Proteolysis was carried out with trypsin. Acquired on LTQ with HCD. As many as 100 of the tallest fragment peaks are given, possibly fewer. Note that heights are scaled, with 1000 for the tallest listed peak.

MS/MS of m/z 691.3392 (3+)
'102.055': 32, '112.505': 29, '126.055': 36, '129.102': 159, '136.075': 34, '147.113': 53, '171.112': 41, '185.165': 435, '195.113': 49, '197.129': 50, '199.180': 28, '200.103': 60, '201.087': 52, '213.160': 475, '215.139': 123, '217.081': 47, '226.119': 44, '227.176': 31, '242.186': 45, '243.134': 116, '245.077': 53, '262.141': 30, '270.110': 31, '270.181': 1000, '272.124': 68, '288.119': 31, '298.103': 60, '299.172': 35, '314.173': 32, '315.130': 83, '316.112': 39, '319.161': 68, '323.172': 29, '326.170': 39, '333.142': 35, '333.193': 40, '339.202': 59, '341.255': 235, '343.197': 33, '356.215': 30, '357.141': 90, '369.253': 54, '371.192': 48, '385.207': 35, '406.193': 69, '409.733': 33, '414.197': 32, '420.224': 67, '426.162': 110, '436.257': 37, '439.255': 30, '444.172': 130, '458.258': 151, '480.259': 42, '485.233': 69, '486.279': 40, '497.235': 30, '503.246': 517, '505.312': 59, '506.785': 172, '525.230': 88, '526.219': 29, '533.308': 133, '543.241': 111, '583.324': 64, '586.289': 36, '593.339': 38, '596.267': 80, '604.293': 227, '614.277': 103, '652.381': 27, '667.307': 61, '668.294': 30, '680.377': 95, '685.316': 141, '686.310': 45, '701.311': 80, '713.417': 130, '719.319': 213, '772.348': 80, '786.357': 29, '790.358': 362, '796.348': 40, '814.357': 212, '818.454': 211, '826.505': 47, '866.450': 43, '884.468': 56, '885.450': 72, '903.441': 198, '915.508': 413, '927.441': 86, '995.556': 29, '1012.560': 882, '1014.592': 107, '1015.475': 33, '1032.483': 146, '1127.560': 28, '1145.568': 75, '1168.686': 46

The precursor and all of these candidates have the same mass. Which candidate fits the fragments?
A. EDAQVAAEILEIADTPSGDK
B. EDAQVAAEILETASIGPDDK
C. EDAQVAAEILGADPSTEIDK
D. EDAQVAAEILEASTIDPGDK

Chosen: A (EDAQVAAEILEIADTPSGDK). Per candidate, the matched b and y ions number 19 for A, 13 for B, 12 for C and 14 for D.

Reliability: almost certain
Fragment ions:
a1	102.055
y1-H2O	129.102
y1	147.113
a2	217.081
b2	245.077
y2	262.141
int AAE	272.124
a3	288.119
b3-H2O	298.103
int AQV	299.172
int AEI	314.173
int DAQ	315.130
b3	316.112
y3	319.161
int EIL	356.215
int PSGD	357.141
int VAAE	371.192
int AAEI	385.207
y4	406.193
int DAQV	414.197
b4-H2O	426.162
b4	444.172
y5-H2O	485.233
y5	503.246
b5-H2O	525.230
b5-NH3	526.219
b5	543.241
y6-H2O	586.289
b6-H2O	596.267
y6	604.293
b6	614.277
b7-H2O	667.307
b7-NH3	668.294
b7	685.316
y7-H2O	701.311
y7	719.319
y8-H2O	772.348
a8	786.357
y8	790.358
b8-H2O	796.348
b8	814.357
y9	903.441
b9	927.441
y10	1032.483
y11-H2O	1127.560
y11	1145.568
Likely also present: VLGVPPPQIFWK (2+), giving b2 213.160, b3 270.181, y2 333.193, y3 480.259, y6 818.454, y7 915.508, y8 1012.560